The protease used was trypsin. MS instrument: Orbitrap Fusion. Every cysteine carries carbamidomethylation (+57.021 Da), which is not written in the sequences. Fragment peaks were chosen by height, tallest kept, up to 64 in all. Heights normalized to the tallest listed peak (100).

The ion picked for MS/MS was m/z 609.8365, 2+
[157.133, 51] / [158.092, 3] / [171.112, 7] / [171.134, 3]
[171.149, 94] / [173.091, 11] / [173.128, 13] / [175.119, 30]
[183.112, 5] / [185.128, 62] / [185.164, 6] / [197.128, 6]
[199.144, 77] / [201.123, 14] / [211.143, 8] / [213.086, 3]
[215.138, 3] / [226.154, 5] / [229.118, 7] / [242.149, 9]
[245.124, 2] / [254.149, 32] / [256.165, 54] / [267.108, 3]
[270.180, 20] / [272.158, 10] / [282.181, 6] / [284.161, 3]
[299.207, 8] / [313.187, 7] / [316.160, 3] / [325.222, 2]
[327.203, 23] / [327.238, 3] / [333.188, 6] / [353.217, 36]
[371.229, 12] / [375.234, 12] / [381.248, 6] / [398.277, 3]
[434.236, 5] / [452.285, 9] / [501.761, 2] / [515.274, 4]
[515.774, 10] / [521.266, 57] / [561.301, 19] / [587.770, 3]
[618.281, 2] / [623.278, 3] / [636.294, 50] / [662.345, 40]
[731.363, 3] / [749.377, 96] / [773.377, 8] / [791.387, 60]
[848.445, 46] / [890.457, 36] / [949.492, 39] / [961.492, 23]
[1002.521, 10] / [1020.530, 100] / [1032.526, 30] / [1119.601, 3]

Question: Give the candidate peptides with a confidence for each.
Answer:
#1 VVATVIDSTASR	very strong, 99%

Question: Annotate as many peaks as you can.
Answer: [(1020.53, "y10"), (749.38, "y7"), (171.15, "a2"), (199.14, "b2"), (521.27, "y5"), (636.29, "y6"), (848.45, "y8"), (949.49, "y9"), (353.22, "b4-H2O"), (254.15, "int VAT-H2O"), (175.12, "y1"), (270.18, "b3"), (201.12, "int TV"), (173.13, "int TV-CO"), (371.23, "b4"), (173.09, "int AT"), (272.16, "int VAT"), (1002.52, "y10-H2O"), (452.29, "b5-H2O"), (171.11, "int VA"), (229.12, "int ID"), (333.19, "y3"), (183.11, "int TV-H2O"), (434.24, "y4"), (316.16, "y3-NH3"), (158.09, "y1-NH3"), (1119.60, "y11"), (731.36, "y7-H2O"), (245.12, "y2-NH3"), (618.28, "y6-H2O"), (501.76, "y10-H2O^2")]

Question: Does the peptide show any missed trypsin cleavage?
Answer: None were missed.